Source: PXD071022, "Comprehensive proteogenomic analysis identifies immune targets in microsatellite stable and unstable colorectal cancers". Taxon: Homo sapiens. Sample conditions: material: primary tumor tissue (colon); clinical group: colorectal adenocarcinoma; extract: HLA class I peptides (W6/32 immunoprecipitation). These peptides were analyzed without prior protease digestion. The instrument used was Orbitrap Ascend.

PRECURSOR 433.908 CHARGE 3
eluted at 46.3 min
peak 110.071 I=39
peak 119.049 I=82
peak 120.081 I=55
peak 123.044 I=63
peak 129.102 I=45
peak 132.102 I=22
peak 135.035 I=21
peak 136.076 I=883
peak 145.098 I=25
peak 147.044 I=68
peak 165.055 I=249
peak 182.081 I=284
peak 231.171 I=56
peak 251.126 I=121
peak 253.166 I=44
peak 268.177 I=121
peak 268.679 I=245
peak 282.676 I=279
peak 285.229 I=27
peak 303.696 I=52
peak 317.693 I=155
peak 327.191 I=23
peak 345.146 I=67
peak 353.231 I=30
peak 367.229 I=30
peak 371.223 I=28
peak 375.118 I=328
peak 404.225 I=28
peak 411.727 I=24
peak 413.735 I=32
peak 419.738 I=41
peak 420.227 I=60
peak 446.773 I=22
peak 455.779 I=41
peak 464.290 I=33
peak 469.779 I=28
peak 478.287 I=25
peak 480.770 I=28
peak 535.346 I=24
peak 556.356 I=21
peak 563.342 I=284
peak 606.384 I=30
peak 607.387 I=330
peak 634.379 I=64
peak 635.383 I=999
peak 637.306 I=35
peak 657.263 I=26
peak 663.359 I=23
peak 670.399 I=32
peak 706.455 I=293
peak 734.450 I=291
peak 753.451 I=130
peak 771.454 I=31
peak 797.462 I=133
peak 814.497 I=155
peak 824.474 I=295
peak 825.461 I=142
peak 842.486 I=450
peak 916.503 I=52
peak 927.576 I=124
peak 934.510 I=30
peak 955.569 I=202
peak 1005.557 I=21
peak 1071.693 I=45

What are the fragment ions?
y1 182.081
y2 345.146
b5 556.356
b6 670.399
b7 771.454
b8 842.486
b9 955.569
b9²⁺ 478.287
b2-NH3 268.177
b6-NH3²⁺ 327.191
b8-H2O 824.474
b8-NH3 825.461
b9-NH3²⁺ 469.779
a9 927.576
immonium Y 136.076

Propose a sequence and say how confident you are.
RKVTANTAIYY, probability 0.99